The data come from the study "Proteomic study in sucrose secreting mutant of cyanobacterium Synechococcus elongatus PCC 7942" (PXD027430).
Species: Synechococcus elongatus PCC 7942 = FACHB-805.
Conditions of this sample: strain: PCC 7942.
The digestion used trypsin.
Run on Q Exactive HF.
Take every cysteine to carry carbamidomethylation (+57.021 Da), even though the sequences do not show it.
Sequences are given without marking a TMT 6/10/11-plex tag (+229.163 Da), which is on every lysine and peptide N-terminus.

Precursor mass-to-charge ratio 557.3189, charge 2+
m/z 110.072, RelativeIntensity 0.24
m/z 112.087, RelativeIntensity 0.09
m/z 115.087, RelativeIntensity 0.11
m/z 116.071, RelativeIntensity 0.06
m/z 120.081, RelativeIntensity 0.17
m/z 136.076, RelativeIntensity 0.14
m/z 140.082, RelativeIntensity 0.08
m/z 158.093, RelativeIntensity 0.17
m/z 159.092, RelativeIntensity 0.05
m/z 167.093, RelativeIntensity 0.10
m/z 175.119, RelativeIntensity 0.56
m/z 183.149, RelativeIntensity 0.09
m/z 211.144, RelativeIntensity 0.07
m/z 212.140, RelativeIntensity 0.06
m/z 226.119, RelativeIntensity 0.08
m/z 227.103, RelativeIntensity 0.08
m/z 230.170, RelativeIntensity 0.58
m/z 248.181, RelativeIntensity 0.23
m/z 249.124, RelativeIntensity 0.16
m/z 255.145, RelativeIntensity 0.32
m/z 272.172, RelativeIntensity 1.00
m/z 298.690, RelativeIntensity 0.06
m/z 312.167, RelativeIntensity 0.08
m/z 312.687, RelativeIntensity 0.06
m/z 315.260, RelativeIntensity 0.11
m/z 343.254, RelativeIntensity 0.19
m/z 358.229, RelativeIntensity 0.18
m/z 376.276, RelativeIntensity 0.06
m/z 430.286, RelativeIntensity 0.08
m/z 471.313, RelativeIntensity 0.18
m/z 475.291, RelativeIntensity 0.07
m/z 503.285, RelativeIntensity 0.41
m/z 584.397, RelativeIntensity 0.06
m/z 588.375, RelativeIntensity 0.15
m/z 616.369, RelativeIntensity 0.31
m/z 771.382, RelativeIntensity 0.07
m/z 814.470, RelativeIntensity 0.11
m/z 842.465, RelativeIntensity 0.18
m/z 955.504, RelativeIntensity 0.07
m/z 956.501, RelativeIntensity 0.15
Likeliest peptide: LCIPEPR [99%]
Formula: C46[13C]4H85N12[15N]O13S | Error: +1.6 ppm | Share of listed intensity explained: 65% | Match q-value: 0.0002 | Source protein: NIL domain-containing protein (Synpcc7942_0917, Q31PS2) | Measured neutral mass: 1112.623 Da | Stretches of unproven order: P4-E5
Labelled peaks: 112.087: imm. R-17, 158.093: y1-17, 175.119: y1, 183.149: IP-28 internal, 211.144: IP internal, 227.103: PE internal, 230.170: intact tag, 255.145: y2-17, 272.172: y2, 315.260: a1, 343.254: b1, 475.291: a2, 503.285: b2, 588.375: a3, 616.369: b3, 771.382: y6, 814.470: a5, 842.465: b5